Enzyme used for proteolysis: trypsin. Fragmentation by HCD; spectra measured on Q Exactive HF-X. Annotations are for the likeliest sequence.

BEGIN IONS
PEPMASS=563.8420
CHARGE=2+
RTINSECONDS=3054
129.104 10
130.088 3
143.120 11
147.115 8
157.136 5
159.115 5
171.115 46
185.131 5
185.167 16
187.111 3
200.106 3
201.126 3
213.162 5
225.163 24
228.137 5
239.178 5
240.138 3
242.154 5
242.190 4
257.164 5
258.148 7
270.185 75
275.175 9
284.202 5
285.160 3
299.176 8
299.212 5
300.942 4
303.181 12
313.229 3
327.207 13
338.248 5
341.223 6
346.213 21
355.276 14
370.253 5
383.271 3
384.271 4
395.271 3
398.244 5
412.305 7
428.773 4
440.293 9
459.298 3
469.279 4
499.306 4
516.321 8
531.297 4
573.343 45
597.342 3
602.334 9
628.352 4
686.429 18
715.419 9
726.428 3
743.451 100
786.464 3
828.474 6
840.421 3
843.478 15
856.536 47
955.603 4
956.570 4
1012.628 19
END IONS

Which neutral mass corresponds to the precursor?
The neutral mass is 1125.669 Da, from (m/z − 1.00728) × 2.

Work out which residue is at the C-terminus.
Arginine, written R.

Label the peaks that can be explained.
{"143.120": "a2", "171.115": "b2", "284.202": "b3", "303.181": "y2", "313.229": "a4", "341.223": "b4", "531.297": "y4", "602.334": "y5", "715.419": "y6", "786.464": "y7", "843.478": "y8", "956.570": "y9"}

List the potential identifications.
GIIGALAIDQR
Confidence: 0.99
Another precursor seems to contribute: IGVIGLGGIAQK (2+, m/z 563.36): y1 147.115, b3 270.185, y2 275.175, y3 346.213, b4 383.271, b5 440.293, y4 459.298, y5 516.321, y6 573.343, y7 686.429, y8 743.451, y9 856.536, y10 955.603, y11 1012.628